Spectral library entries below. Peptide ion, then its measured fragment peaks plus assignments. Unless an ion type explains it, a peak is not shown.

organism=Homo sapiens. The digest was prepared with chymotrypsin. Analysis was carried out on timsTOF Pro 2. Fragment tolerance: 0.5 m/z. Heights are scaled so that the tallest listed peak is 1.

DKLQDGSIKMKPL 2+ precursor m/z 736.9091
<peaks>
622.86;1.000 <b11 2+>
671.39;0.768 <b12 2+>
229.19;0.683 <y2>
1244.64;0.577 <b11>
1245.65;0.434 <b11 iso1>
873.52;0.414 <y8>
600.31;0.377 <b5>
616.40;0.306 <y5>
485.30;0.297 <b4>
615.37;0.288 <y11 2+>
716.37;0.254 <a7>
744.37;0.243 <b7>
727.92;0.234 <precursor-H2O 2+>
601.32;0.187 <b5 iso1>
</peaks>
Match probability: 99%

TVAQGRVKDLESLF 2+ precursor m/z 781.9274
<peaks>
699.41;1.000 <b13 2+>
599.35;0.524 <b11 2+>
690.40;0.388 <b13-H2O 2+>
840.51;0.296 <b8>
642.87;0.215 <b12 2+>
681.89;0.202 <y12 2+>
1197.65;0.185 <b11>
272.19;0.162 <b3>
608.37;0.155 <y5>
955.54;0.152 <b9>
1198.64;0.122 <b11 iso1>
712.43;0.111 <b7>
457.26;0.093 <b5>
772.94;0.088 <precursor-H2O 2+>
400.24;0.080 <b4>
956.54;0.074 <b9 iso1>
1068.61;0.068 <b10>
495.28;0.068 <y4>
</peaks>
Match probability: 99%

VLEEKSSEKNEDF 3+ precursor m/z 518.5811
<peaks>
671.31;1.000 <y11 2+>
727.85;0.975 <y12 2+>
662.31;0.204 <y11-H2O 2+>
694.85;0.189 <b12 2+>
606.79;0.177 <y10 2+>
955.40;0.122 <y8>
652.31;0.100 <y5>
868.37;0.087 <y7>
597.79;0.081 <y10-H2O 2+>
542.27;0.055 <y9 2+>
</peaks>
Match probability: 99%

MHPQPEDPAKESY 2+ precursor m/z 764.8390
<peaks>
269.14;1.000 <y2 or b2>
694.35;0.953 <y6>
630.81;0.773 <y11 2+ or b11 2+>
674.32;0.371 <b12 2+>
1260.54;0.361 <y11>
1035.45;0.337 <y9>
494.25;0.332 <b4>
1261.55;0.301 <y11 iso1>
835.35;0.300 <b7>
695.36;0.249 <y6 iso1>
1003.43;0.182 <b9>
252.11;0.178 <y2-NH3 or b2-NH3>
1036.46;0.138 <y9 iso1>
836.35;0.132 <b7 iso1>
241.15;0.123 <a2>
566.29;0.111 <b10 2+>
466.24;0.094 <a4>
755.84;0.091 <precursor-H2O 2+>
720.32;0.088 <b6>
699.33;0.086 <y12 2+>
348.18;0.071 <b3-H2O>
495.24;0.069 <b4 iso1>
1131.51;0.063 <b10>
</peaks>
Match probability: 99%